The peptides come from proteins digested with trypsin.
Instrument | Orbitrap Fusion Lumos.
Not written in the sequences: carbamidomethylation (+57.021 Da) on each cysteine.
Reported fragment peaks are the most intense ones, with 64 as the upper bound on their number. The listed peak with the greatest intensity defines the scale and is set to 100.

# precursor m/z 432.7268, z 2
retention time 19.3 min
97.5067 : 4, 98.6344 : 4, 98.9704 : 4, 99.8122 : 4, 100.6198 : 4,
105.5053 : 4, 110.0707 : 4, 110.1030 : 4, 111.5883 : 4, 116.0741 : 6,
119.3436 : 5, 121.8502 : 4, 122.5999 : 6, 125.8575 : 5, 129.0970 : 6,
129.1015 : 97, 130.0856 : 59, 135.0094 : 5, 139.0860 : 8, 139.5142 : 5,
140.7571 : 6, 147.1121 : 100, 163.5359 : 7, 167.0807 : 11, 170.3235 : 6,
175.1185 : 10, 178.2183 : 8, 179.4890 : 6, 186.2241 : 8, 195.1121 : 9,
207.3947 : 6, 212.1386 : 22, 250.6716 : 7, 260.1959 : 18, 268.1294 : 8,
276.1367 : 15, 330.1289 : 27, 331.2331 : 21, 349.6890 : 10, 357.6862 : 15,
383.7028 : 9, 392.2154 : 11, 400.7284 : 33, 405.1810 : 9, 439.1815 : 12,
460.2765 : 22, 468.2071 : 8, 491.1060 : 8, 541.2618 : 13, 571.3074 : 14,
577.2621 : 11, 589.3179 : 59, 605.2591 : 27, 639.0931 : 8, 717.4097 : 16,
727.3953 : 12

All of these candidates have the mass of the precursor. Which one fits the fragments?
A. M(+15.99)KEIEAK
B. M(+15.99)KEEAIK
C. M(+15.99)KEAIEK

B
Matched b and y fragment ions: 6 for A, 9 for B and 6 for C.

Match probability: 0.99
Annotation: 147.1121 [y1]; 260.1959 [y2]; 331.2331 [y3]; 460.2765 [y4]; 589.3179 [y5]; 717.4097 [y6]; 276.1367 [b2]; 405.1810 [b3]; 605.2591 [b5]; 129.1015 [y1-H2O]; 130.0856 [y1-NH3]; 571.3074 [y5-H2O]; 212.1386 [b2-CH4SO]; 541.2618 [b5-CH4SO]; 577.2621 [a5]; 400.7284 [prec-CH4SO++]; 330.1289 [internal EEA]